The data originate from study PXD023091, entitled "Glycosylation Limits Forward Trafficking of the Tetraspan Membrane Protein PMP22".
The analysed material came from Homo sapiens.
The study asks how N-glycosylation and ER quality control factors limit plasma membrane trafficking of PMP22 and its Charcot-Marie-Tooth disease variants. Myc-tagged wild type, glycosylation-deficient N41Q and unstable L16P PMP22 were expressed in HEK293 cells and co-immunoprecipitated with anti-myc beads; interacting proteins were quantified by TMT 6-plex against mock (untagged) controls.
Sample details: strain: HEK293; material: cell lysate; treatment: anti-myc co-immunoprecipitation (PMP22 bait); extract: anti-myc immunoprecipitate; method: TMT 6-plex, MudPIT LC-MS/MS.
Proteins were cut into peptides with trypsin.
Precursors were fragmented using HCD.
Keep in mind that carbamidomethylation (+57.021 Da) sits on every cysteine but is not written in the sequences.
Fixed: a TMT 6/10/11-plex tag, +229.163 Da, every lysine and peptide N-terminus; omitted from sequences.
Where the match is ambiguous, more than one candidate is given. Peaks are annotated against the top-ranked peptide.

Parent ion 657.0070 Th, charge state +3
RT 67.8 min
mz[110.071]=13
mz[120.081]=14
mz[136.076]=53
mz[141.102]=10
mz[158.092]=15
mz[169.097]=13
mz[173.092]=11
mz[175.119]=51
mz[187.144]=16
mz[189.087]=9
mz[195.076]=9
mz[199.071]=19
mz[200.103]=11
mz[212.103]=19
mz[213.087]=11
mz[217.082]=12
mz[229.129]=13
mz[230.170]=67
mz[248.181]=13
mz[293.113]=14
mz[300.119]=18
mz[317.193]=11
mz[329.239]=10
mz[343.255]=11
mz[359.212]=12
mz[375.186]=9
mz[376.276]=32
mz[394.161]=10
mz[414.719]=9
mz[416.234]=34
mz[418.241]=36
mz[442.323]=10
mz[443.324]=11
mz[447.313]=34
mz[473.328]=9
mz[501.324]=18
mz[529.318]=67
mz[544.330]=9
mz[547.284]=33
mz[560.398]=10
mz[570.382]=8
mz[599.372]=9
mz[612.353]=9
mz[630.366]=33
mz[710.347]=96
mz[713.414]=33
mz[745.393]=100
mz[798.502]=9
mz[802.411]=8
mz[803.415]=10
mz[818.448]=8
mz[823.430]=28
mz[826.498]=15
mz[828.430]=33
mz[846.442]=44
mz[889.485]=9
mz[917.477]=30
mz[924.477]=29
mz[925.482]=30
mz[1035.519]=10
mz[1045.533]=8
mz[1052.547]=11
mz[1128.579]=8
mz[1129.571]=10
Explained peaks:
175.119  y1
317.193  y3
418.241  y4
547.284  y5
710.347  y6
823.430  y7
924.477  y8
359.212  b1
416.234  b2
529.318  b3
630.366  b4
745.393  b5
846.442  b6
917.477  b7
1045.533  b8
158.092  y1-NH3
229.129  y2-NH3
1035.519  y9-NH3
612.353  b4-H2O
828.430  b6-H2O
1128.579  b9-H2O
501.324  a3
818.448  a6
889.485  a7
173.092  TA internal
189.087  TD-CO internal
199.071  TD-H2O internal
200.103  AQ internal
217.082  TD internal
293.113  YE internal
394.161  YET internal
136.076  Y immonium
230.170  intact tag
925.482  y8 iso1
Possible identities:
#1 EGITDTAQTIYETAAR [almost certain, 99%]
Modifications: only the fixed ones
Chemical formula: C81[13C]4H138N21[15N]O31
Calculated mass: 1968.0003 Da
Cleavages seen: 14 of 15
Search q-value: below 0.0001
Taxon: Homo sapiens
Residues whose order the peaks leave open: none